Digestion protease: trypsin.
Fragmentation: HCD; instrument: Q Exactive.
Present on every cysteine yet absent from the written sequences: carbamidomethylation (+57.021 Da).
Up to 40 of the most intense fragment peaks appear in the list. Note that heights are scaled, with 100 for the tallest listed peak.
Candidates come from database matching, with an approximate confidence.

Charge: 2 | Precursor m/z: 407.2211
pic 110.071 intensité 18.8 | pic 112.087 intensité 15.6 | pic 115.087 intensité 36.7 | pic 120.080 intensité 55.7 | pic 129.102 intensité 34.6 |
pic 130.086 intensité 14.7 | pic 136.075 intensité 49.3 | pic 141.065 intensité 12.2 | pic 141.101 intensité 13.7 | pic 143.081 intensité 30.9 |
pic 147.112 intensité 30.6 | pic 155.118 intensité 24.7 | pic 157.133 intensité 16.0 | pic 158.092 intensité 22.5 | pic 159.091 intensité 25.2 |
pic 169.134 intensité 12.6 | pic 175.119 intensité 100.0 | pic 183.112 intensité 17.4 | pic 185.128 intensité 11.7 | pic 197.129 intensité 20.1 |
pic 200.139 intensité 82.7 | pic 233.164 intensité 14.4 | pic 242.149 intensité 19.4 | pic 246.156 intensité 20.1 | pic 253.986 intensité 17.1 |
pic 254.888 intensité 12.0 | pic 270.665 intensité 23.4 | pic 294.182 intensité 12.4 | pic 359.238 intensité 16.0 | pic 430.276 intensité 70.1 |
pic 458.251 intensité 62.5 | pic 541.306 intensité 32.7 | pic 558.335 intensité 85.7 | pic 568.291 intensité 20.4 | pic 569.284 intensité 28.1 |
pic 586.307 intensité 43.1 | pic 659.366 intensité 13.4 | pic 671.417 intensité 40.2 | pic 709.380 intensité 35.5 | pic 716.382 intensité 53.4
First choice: PGNLWAR, probability 0.95
Theoretical neutral mass: 812.4293 Da; Error: -2.1 ppm; Share of listed intensity explained: 21%; Backbone bonds with an ion: 4 of 6; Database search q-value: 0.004; Precursor neutral mass: 812.428 Da; Peptide ends: one end was not made by the enzyme; Residues the ladder does not order: N3-W5
Fragment matches: y1 = 175.119, y2 = 246.156, y5 = 659.366, y6 = 716.382, b5 = 568.291, y1-NH3 = 158.092, imm(R-NH3) = 112.087, imm(W) = 159.091